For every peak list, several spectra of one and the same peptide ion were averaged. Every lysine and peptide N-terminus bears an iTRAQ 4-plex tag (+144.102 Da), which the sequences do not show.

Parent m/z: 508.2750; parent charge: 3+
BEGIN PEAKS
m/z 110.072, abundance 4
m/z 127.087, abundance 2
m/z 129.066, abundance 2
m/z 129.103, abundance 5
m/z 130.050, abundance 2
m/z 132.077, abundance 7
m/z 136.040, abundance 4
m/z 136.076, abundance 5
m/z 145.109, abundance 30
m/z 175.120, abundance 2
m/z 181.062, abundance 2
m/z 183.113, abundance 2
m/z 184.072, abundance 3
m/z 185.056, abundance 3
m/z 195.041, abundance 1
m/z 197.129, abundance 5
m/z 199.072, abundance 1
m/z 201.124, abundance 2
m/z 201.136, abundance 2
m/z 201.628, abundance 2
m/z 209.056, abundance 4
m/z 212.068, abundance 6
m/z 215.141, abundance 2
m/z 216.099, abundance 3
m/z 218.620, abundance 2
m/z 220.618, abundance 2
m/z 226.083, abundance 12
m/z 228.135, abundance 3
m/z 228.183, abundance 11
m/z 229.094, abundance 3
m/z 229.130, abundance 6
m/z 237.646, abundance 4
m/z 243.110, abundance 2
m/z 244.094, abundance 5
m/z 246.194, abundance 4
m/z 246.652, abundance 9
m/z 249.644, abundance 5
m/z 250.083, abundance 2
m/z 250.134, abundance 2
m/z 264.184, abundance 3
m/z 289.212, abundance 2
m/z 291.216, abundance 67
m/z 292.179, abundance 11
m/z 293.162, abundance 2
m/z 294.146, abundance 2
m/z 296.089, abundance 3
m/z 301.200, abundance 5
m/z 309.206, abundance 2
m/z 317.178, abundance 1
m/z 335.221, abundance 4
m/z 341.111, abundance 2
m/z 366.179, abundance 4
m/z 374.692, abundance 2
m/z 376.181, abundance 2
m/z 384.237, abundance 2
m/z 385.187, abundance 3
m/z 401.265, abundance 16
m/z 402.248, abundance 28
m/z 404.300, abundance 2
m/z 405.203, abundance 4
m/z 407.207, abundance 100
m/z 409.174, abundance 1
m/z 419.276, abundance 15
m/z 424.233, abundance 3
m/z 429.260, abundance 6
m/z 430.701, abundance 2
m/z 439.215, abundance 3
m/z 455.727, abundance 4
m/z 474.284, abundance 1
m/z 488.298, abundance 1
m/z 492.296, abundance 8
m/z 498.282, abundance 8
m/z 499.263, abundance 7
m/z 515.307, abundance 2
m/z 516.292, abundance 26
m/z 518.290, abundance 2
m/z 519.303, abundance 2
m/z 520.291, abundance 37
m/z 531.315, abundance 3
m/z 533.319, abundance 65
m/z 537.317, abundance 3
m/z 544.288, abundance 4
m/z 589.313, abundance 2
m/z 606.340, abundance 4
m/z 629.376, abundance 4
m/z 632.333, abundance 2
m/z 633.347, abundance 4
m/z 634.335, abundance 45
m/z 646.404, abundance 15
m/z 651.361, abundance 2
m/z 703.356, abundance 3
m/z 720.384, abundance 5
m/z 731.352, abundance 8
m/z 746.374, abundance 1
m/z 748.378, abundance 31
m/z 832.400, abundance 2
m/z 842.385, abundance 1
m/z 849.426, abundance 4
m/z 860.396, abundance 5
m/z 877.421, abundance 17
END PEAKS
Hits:
  FDINNEINQK (prob. 99%)
Mods: only the fixed ones; Bonds covered: 9 of 9
Assignments: 145.109 [tag ion] | 201.628 [y2-NH3(2+)] | 216.099 [int(NE-CO)] | 226.083 [int(NE-H2O)] | 228.135 [int(IN)] | 229.094 [int(NN)] | 243.110 [int(NQ)] | 244.094 [int(NE)] | 264.184 [a1] | 291.216 [y1] | 292.179 [b1] | 401.265 [y2-H2O] | 402.248 [y2-NH3] | 407.207 [b2] | 419.276 [y2] | 492.296 [a3] | 515.307 [y3-H2O] | 516.292 [y3-NH3] | 520.291 [b3] | 533.319 [y3] | 606.340 [a4] | 629.376 [y4-NH3] | 634.335 [b4] | 646.404 [y4] | 720.384 [a5] | 731.352 [b5-NH3] | 748.378 [b5] | 849.426 [a6] | 860.396 [b6-NH3] | 877.421 [b6]

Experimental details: Organism: Plasmodium falciparum. Fragmentation: HCD.